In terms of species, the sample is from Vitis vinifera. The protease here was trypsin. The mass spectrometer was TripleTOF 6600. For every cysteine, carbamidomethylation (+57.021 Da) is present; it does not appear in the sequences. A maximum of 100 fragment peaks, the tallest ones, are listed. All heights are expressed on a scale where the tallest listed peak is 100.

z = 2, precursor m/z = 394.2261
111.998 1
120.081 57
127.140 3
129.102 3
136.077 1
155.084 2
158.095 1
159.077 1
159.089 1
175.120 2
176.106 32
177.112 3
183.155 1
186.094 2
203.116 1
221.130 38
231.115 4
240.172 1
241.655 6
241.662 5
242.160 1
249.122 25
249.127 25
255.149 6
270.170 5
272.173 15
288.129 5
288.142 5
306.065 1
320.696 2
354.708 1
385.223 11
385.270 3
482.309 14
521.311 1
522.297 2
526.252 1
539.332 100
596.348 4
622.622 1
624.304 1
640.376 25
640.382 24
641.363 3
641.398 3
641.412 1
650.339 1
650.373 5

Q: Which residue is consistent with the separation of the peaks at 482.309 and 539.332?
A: Observed 57.023, residue mass 57.021, matched to glycine (G).

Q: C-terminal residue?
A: The residue is arginine (R).

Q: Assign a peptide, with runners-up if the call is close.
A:
1. FTGPIPR - 99%

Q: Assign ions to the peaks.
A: 539.332: y_5, 120.081: imm(F), 221.130: a_2, 249.122: b_2, 640.376: y_6, 272.173: y_2, 482.309: y_4, 385.223: precursor-H2O^2+, 241.655: y_4^2+, 255.149: y_2-NH3, 270.170: y_5^2+, 288.129: b_3-H2O, 231.115: b_2-H2O, 385.270: y_3, 155.084: int GP, 175.120: y_1, 522.297: y_5-NH3, 320.696: y_6^2+, 158.095: y_1-NH3, 159.077: int TG, 242.160: y_4^2+ isotope

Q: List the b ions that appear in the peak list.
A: b2.

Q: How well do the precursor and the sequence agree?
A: From the calculated m/z, 394.2267, an error of -1.5 ppm follows.